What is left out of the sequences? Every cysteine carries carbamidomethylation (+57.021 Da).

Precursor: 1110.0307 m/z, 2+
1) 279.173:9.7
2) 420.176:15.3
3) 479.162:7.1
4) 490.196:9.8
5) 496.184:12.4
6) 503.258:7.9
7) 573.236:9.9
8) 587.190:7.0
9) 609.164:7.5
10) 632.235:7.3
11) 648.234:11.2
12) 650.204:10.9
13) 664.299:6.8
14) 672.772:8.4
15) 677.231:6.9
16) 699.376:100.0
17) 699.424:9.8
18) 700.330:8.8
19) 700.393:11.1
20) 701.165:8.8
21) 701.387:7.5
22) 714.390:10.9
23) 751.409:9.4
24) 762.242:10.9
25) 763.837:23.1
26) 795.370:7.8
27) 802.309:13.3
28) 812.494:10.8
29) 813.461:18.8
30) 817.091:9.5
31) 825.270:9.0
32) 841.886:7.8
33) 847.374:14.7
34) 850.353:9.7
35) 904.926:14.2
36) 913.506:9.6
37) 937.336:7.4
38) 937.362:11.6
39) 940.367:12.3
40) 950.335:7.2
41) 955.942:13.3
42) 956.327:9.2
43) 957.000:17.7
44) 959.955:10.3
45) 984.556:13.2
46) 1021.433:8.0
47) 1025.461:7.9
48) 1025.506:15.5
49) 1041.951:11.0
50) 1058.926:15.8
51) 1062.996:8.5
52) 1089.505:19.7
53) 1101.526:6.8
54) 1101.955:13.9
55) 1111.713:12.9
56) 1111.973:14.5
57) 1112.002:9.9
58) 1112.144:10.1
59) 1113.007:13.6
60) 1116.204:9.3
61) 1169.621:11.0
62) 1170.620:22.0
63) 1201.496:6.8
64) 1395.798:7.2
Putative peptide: SSSCGDTELLGQATLPVGSPSR 90%
Modifications: only the fixed ones
Formula: C90H151N27O36S
Theoretical neutral mass: 2218.0536 Da
Precursor mass error: -3.0 ppm
Share of listed intensity explained: 25%
Backbone bonds with an ion: 9 of 21
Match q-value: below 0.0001
Protein's organism: Homo sapiens
Peak labels: 503.258 y5, 699.376 y7, 913.506 y9, 984.556 y10, 1169.621 y12, 1395.798 y14, 813.461 y16²⁺, 479.162 b5, 937.362 b9, 677.231 b7-H2O, 1101.526 prec-NH3²⁺

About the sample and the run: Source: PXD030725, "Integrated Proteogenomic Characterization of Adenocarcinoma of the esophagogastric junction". Sample: Homo sapiens. The sample: material: esophagogastric junction tissue. Enzyme used for proteolysis: trypsin. The experiment used autoflex as its mass spectrometer.